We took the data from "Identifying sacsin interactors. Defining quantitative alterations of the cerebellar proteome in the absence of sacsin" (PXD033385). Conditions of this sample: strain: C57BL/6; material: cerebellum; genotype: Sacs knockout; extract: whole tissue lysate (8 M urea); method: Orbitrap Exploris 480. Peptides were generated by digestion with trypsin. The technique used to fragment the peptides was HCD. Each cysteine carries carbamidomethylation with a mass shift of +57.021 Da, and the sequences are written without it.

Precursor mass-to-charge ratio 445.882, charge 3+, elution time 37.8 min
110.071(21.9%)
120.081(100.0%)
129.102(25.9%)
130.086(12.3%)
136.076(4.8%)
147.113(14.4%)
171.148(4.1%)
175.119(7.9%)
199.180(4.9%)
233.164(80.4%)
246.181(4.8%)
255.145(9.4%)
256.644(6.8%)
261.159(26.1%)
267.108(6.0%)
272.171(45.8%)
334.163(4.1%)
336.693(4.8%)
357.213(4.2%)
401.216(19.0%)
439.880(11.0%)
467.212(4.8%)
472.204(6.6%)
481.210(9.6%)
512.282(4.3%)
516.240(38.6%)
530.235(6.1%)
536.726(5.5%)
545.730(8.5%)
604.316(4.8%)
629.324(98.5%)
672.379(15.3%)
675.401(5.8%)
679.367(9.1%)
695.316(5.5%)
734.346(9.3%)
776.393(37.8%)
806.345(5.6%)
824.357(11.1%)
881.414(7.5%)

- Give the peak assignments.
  {"147.113": "y1", "246.181": "y2", "512.282": "y4", "256.644": "y4^2", "695.316": "b5", "824.357": "b6", "481.210": "b7^2", "545.730": "b8^2", "129.102": "y1-H2O", "130.086": "y1-NH3", "357.213": "y3-H2O", "530.235": "b4-H2O", "806.345": "b6-H2O", "472.204": "b7-H2O^2", "536.726": "b8-H2O^2", "439.880": "parent-H2O^3", "110.071": "imm(H)", "120.081": "imm(F)"}

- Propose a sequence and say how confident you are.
  EDRFFEHEVK
Posterior probability: 99%

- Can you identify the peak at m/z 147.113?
  m/z 147.113 is identified as y1, representing the last residue (K), charge 1+.

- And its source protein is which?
  V-type proton ATPase subunit d 1 (ATP6V0D1, P61421, Homo sapiens), residues 291 to 300; number of other genes with the same peptide: 1.